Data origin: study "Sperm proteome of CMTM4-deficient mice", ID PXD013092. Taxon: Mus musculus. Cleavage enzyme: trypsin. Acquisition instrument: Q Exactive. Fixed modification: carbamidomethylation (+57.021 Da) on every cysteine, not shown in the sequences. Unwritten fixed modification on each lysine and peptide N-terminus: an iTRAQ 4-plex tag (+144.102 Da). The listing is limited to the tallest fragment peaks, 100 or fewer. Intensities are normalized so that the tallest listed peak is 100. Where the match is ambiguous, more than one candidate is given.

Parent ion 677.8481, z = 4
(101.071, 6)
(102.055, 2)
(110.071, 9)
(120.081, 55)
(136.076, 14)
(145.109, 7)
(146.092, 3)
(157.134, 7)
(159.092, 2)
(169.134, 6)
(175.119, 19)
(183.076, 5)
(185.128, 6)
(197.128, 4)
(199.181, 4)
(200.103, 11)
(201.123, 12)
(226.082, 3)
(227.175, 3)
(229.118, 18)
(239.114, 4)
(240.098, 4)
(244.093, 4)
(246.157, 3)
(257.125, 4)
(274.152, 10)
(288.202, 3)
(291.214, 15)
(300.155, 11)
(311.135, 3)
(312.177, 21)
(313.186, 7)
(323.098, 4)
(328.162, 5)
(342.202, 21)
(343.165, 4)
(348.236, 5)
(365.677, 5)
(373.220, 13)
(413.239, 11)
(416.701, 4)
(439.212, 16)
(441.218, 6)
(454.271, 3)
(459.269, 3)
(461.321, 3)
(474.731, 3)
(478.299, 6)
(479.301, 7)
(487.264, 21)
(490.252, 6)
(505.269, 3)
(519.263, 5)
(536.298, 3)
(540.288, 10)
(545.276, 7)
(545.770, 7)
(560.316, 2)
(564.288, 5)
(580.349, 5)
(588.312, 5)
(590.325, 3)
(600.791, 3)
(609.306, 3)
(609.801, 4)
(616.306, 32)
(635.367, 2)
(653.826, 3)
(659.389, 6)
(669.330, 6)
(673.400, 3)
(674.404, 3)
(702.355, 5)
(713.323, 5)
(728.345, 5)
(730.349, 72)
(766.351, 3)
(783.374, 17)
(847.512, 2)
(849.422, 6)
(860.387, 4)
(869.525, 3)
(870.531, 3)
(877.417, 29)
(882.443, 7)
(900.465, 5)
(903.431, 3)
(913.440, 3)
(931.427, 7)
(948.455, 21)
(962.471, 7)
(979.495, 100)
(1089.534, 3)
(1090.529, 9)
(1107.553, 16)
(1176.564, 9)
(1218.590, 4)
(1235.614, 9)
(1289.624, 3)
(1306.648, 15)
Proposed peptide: EVNENFAIDLIAQQPVNEVEHR
Chance of being right: 99%
Formula: C115[13C]3H186N33[15N]O39; Precursor error: -2.0 ppm; Bonds covered: 19 of 21; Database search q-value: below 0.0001; Source protein: NADH dehydrogenase [ubiquinone] iron-sulfur protein 6, mitochondrial (Ndufs6, P52503); Position in protein: 54-75
Fragment assignments: 175.119 = y1 +R; 312.177 = y2 +H; 441.218 = y3 +E; 540.288 = y4 +V; 669.330 = y5 +E; 783.374 = y6 +N; 882.443 = y7 +V; 979.495 = y8 +P; 490.252 = y8++; 1107.553 = y9 +Q; 1235.614 = y10 +Q; 1306.648 = y11 +A; 653.826 = y11++; 274.152 = b1 +E; 373.220 = b2 +V; 487.264 = b3 +N; 616.306 = b4 +E; 730.349 = b5 +N; 877.417 = b6 +F; 948.455 = b7 +A; 1176.564 = b9 +ID; 766.351 = y6-NH3; 962.471 = y8-NH3; 1089.534 = y9-H2O; 1090.529 = y9-NH3; 545.276 = y9-H2O++; 545.770 = y9-NH3++; 1218.590 = y10-NH3; 609.306 = y10-H2O++; 609.801 = y10-NH3++; 713.323 = b5-NH3; 860.387 = b6-NH3; 931.427 = b7-NH3; 246.157 = a1; 459.269 = a3; 588.312 = a4; 702.355 = a5; 849.422 = a6; 157.134 = internal AI-CO; 169.134 = internal PV-CO; 185.128 = internal AI; 197.128 = internal PV; 199.181 = internal LI-CO; 200.103 = internal AQ; 201.123 = internal ID-CO; 226.082 = internal NE-H2O; 227.175 = internal LI; 229.118 = internal ID; 244.093 = internal NE; 257.125 = internal QQ; 300.155 = internal AID; 313.186 = internal IAQ; 328.162 = internal AQQ; 342.202 = internal IDL; 413.239 = internal AIDL; 101.071 = imm Q; 102.055 = imm E; 110.071 = imm H; 120.081 = imm F; 145.109 = intact tag